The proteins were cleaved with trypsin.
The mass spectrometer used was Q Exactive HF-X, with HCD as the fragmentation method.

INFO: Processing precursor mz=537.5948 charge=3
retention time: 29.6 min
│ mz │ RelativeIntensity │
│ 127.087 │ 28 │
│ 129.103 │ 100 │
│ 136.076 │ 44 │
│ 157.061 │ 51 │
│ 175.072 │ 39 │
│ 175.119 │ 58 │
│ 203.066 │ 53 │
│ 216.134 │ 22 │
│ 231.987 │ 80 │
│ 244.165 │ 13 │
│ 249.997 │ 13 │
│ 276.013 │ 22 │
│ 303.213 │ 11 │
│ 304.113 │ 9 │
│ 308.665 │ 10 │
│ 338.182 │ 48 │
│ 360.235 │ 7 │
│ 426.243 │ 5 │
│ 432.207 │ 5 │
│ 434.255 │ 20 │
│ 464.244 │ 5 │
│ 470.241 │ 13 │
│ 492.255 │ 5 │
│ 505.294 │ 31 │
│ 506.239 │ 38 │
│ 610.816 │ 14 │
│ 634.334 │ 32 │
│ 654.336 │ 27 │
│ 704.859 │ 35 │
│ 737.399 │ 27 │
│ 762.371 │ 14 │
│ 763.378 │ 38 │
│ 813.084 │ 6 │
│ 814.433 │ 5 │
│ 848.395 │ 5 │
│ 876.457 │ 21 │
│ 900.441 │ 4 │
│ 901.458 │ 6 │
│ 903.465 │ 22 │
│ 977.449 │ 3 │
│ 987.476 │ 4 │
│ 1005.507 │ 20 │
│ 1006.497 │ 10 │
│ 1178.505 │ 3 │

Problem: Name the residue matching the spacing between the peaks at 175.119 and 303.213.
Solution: Here the gap is 128.094, a match for lysine (K) with its residue mass of 128.095.

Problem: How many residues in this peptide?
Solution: It has 14 residues.

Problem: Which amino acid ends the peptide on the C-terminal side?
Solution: It is arginine (R).

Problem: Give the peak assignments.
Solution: 175.12 = y1 +R, 303.21 = y2 +K, 434.26 = y3 +M, 505.29 = y4 +A, 634.33 = y5 +E, 763.38 = y6 +E, 876.46 = y7 +I, 1005.51 = y8 +E, 610.82 = y10^2 +SK, 654.34 = y11^2 +S, 704.86 = y12^2 +T, 470.24 = y12^3, 762.37 = y13^2 +D, 203.07 = b2 +SD, 304.11 = b3 +T, 848.40 = b8, 977.45 = b9 +E, 308.67 = y5-H2O^2, 987.48 = y8-H2O, 175.07 = a2, 216.13 = int(SK), 432.21 = int(SSKE)

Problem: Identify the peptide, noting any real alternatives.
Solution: SDTSSKEIEEAMKR 0.99